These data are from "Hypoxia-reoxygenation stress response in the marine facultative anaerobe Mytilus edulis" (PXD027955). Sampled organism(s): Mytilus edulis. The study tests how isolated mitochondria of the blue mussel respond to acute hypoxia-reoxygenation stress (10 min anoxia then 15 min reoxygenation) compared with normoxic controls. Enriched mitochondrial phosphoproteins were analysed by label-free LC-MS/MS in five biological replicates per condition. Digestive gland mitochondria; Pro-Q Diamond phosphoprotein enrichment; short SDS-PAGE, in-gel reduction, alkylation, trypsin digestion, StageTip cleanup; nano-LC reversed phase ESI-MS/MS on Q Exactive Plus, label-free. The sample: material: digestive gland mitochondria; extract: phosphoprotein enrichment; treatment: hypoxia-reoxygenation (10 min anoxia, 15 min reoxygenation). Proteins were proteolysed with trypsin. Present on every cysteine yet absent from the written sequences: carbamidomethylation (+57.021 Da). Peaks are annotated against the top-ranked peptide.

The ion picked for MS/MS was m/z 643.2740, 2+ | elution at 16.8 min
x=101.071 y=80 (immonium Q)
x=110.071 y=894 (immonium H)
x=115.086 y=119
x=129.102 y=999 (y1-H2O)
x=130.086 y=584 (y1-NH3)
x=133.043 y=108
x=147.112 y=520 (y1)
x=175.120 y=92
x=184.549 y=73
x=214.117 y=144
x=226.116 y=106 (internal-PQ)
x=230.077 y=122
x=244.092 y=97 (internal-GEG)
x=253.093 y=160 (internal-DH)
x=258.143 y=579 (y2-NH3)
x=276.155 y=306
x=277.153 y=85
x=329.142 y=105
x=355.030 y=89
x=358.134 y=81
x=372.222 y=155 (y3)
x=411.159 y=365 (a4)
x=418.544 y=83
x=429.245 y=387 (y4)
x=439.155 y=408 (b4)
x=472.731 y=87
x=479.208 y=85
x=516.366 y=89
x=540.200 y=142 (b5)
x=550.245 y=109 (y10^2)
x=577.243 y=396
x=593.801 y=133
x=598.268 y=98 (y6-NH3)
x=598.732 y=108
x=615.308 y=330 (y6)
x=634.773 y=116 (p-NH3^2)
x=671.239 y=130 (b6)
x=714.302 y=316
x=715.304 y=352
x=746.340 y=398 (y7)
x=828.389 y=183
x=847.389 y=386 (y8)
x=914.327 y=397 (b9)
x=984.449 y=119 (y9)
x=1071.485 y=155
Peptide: ADDHTMGEGPQK
Reliability: 90%
Modifications: none
Calculated mass: 1284.5405 Da
Mass error: -5.5 ppm
Cleavages seen: 8 of 11
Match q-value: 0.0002
Species: Mytilus edulis
Residues whose order the peaks leave open: A1-D2, G7-E8, P10-Q11